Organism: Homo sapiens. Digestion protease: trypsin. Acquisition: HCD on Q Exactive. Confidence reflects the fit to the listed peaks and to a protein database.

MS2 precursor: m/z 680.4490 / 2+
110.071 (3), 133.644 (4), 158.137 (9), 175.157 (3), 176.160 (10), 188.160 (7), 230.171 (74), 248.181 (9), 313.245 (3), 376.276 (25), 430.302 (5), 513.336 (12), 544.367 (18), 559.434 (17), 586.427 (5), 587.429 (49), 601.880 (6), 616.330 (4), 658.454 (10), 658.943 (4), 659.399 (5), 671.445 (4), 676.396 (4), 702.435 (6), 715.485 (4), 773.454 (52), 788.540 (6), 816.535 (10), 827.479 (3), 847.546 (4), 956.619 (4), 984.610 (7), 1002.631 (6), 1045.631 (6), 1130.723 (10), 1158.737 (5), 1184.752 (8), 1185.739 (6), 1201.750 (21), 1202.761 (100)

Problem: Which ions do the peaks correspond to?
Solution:
- cleaved tag, 230.171
- y1, 376.276
- y3, 544.367
- a1, 559.434
- b1, 587.429
- precursor-H2O++, 671.445
- y5, 702.435
- b3, 715.485
- a4, 788.540
- b4, 816.535

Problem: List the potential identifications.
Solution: [TMT6plex]-K[TMT6plex]AGTPAK[TMT6plex]
Chance of being right: 99%

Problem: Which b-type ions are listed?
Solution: b1, b3 and b4.

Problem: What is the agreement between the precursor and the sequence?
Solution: The calculated m/z is 680.4500, so the error is -1.4 ppm.